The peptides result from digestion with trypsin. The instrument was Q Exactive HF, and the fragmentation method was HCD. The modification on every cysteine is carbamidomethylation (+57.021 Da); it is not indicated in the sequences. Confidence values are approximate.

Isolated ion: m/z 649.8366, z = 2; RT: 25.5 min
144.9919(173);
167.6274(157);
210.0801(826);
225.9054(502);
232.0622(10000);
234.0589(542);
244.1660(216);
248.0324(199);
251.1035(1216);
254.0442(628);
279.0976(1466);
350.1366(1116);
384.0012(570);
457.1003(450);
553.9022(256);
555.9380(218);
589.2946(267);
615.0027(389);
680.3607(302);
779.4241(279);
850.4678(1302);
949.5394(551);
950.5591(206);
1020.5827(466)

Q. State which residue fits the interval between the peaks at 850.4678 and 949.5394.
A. The two peaks differ by 99.0716; this matches valine (V), residue mass 99.0684.

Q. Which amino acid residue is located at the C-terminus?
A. Lysine, i.e. K.

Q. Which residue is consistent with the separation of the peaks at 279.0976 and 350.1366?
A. Difference 71.0390, in line with alanine (A) (residue mass 71.0371).

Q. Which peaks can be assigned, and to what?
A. 244.1660: y2 +PK; 680.3607: y6; 779.4241: y7 +V; 850.4678: y8 +A; 949.5394: y9 +V; 1020.5827: y10 +A; 279.0976: b2 +DY; 350.1366: b3 +A; 251.1035: a2

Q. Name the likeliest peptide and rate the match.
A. DYAVAVYTTAPK
Est. probability: 0.99
Also possible: n/a

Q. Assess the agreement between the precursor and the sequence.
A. The m/z calculates to 649.8350, so the error is +2.5 ppm.

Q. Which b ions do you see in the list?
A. b2 and b3.

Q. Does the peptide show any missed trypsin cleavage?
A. Count: 0.